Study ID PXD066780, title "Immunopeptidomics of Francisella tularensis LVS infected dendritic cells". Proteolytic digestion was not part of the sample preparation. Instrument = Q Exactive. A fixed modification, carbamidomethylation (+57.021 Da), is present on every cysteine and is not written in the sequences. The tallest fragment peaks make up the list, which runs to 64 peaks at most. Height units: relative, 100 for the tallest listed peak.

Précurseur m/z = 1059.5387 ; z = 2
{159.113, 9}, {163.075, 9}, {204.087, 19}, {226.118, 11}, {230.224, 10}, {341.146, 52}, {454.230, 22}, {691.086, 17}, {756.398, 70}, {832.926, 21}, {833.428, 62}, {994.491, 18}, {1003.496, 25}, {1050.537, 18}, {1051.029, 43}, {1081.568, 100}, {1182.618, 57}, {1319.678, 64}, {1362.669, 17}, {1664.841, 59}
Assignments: 756.398 is y6, 1081.568 is y9 +PLD, 1182.618 is y10 +T, 1319.678 is y11 +H, 1664.841 is y14 +PTF, 832.926 is y14++, 454.230 is b4, 1362.669 is b12, 994.491 is y17-NH3++, 1050.537 is p-H2O++, 1051.029 is p-NH3++, 226.118 is int. PQ, 341.146 is int. PQD
Top hit: LPQDPTFHTPLDLYAYAR
Confidence: strong
Calculated mass: 2117.0582 Da; Share of listed intensity explained: 79%; Bond coverage: 5 of 17; Source protein: Galectin-3-binding protein (Lgals3bp, Q07797); Protein positions: 251-268; Protein's organism: Mus musculus